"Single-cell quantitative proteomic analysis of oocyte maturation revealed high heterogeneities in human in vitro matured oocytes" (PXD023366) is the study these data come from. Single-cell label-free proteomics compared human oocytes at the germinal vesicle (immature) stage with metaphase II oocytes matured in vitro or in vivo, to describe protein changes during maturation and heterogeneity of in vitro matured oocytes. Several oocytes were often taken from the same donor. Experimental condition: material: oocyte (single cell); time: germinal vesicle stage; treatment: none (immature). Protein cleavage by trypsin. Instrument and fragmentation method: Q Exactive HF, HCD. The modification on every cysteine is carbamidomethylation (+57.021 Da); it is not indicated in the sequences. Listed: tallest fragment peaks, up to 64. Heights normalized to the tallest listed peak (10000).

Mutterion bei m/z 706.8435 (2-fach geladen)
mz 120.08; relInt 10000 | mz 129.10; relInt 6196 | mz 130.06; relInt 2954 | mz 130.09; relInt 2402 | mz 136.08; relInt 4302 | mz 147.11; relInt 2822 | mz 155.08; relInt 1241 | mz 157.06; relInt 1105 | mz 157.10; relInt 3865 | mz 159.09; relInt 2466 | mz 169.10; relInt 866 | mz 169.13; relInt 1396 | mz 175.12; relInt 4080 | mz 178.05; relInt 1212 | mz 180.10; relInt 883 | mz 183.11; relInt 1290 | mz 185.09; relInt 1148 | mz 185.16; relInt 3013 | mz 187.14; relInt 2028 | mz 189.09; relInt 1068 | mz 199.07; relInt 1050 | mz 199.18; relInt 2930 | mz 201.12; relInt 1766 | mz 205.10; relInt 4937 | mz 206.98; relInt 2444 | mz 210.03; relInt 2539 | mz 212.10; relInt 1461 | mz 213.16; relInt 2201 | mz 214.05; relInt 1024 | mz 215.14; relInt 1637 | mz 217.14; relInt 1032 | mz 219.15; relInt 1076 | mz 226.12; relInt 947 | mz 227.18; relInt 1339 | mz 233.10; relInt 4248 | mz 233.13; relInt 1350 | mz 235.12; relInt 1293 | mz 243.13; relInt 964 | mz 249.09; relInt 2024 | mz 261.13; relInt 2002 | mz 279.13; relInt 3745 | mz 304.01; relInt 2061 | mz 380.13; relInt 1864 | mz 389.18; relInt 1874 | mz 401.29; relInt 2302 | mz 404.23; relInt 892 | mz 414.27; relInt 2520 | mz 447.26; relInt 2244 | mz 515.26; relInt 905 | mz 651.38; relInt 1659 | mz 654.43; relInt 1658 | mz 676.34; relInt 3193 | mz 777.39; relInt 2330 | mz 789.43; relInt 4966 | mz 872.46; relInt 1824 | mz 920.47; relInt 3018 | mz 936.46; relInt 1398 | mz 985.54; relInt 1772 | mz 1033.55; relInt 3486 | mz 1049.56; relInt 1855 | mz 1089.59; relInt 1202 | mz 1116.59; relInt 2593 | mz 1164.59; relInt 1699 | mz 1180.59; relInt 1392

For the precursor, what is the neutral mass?
Take the m/z, subtract 1.00728, multiply what remains by 2, and you get 1411.672 Da.

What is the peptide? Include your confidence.
* TMM[+15.9949]LMLCDLLR [85%]
* TM[+15.9949]MLMLCDLLR [10%]
Too few site-determining ions to place the modification firmly.

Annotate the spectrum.
y(1) 175.12; a(2) 205.10; b(2) 233.10; b(3) 380.13; y(3) 401.29; y(5) 676.34; y(6) 789.43; y(7) 920.47; y(8) 1033.55; y(9)-CH4SO 1116.59; y(9) 1180.59

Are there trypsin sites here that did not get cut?
No, none.

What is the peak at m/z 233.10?
Peak at m/z 233.10, assigned b(2): the first 2 residues (TM), charge 1+.

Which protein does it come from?
NACHT, LRR and PYD domains-containing protein 7 (NLRP7, Q8WX94), residues 747 to 757.